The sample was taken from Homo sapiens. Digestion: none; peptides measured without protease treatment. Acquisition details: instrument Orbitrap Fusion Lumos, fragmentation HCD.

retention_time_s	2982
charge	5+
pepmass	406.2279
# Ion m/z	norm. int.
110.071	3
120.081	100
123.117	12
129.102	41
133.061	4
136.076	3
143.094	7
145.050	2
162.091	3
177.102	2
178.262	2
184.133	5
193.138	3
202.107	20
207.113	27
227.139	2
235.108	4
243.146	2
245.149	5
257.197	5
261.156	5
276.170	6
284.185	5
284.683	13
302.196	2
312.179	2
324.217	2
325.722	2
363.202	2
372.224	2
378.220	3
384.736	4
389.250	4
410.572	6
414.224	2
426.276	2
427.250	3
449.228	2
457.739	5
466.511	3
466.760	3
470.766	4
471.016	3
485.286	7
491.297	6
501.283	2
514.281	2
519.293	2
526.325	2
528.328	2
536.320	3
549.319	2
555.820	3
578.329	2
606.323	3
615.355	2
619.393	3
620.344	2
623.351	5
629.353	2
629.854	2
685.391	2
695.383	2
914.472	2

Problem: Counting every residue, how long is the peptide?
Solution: 17 residues long.

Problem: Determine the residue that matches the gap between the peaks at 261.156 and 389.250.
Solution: The observed gap, 128.094, agrees with the residue mass of lysine (K), 128.095.

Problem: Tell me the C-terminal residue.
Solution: Asparagine (N).

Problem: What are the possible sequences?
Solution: FSFKKSFKLSGFSFKKN
How sure: very strong

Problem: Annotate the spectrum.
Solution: y1 = 133.061, y2 = 261.156, y3 = 389.250, y4 = 536.320, y5 = 623.351, y5(2+) = 312.179, y7(2+) = 414.224, y8 = 914.472, y8(2+) = 457.739, y9(2+) = 514.281, y10(2+) = 578.329, y12(2+) = 695.383, y14(3+) = 549.319, b2 = 235.108, b6(2+) = 363.202, b11(2+) = 629.353, y2-H2O = 243.146, y3-NH3 = 372.224, y4-NH3 = 519.293, y5-NH3 = 606.323, y8-NH3(2+) = 449.228, a2 = 207.113, internal KK = 257.197, internal FK = 276.170, internal SFKK = 491.297, immonium F = 120.081, b11(2+)+i = 629.854

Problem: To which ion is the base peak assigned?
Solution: m/z 120.081 is due to immonium F, that is, the immonium ion of phenylalanine.